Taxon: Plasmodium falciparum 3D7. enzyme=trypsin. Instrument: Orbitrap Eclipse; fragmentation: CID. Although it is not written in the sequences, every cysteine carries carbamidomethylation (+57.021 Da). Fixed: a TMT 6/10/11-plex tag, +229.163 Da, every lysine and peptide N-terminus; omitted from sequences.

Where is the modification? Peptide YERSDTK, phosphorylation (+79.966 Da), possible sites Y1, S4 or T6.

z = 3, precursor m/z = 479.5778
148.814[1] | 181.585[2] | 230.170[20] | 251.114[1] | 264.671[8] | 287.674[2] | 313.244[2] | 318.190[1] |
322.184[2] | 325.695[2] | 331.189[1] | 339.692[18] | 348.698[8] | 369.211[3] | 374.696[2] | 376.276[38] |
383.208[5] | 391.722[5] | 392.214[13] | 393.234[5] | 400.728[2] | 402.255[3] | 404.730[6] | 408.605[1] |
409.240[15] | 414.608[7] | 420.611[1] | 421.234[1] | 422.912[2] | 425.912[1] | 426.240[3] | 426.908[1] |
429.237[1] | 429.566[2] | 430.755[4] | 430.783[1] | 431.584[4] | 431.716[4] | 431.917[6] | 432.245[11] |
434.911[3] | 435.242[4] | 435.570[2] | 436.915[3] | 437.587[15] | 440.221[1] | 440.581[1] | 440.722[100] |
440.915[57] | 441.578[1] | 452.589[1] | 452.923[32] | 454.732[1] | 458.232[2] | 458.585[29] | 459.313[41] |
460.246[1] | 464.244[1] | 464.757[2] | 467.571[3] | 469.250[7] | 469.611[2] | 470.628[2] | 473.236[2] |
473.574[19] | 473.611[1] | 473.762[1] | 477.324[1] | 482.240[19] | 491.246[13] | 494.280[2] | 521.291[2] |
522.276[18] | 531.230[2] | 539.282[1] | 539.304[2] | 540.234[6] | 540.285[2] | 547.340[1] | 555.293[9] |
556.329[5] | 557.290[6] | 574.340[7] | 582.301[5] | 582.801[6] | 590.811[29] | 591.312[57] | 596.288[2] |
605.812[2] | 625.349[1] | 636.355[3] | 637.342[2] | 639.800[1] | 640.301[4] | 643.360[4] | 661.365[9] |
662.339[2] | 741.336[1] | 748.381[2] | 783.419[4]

T6 fits b4 2+ at 383.208, b5 2+ at 440.722 and y2 at 557.290; the alternative, S4, fails to. b3 2+ at 339.692, b5 2+ at 440.722 and b2 at 522.276 can be matched with the modification on T6, but not with it on Y1. The modified residue is T6: YERSDT[+79.9663]K.

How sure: 0.99
Peaks accounted for: b5 2+ = 440.722, y2-H3PO4 = 459.313, y1 = 376.276, tag ion = 230.170, b6-H3PO4 2+ = 482.240, p-H2O 3+ = 473.574, b3 2+ = 339.692, b2 = 522.276, y5-H3PO4 2+ = 409.240, y3-H3PO4 = 574.340, y2 = 557.290, b1 = 393.234, b4 2+ = 383.208, b5-H2O 2+ = 431.716, b6 2+ = 531.230, y5 2+ = 458.232, b4-NH3 2+ = 374.696, b4-NH3 = 748.381, y3-H3PO4 2+ = 287.674, a2 = 494.280, y4-H3PO4 2+ = 331.189, y6-H3PO4 2+ = 473.762, y2-H2O = 539.282, y4-H2O = 741.336